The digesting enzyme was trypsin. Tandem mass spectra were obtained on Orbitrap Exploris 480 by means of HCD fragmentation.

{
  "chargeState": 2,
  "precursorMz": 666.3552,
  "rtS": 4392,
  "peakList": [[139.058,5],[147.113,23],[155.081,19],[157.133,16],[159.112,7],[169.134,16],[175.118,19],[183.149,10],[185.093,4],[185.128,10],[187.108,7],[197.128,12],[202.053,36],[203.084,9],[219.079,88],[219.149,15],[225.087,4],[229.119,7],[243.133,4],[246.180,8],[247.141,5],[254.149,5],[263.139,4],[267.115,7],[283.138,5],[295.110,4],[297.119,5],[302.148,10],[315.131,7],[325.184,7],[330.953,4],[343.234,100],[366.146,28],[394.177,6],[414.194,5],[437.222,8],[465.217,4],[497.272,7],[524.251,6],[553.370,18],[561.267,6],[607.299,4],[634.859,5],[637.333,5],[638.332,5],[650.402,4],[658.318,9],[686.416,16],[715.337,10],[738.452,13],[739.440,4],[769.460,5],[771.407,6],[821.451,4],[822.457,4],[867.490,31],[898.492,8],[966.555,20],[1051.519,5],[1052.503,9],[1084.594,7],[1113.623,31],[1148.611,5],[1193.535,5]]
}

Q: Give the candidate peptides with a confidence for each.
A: AM(ox)FVEANPIPVK (confidence 0.99)

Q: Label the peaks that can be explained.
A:
147.113,y1
155.081,b2-CH4SO
169.134,internal PV-CO
197.128,internal PV
219.079,b2
219.149,internal FV-CO
229.119,internal VE
246.180,y2
247.141,internal FV
267.115,internal M(ox)F-CO
283.138,internal ANP
295.110,internal M(ox)F
297.119,internal EAN-H2O
302.148,b3-CH4SO
315.131,internal EAN
325.184,internal NPI
343.234,y3
366.146,b3
394.177,internal M(ox)FV
414.194,internal VEAN
437.222,a4
465.217,b4
553.370,y5
715.337,b7-CH4SO
738.452,y7
867.490,y8
966.555,y9
1113.623,y10

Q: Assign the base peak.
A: m/z 343.234 is labelled y3, which refers to the last 3 residues (PVK), charge 1+.

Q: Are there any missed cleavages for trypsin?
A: No, none.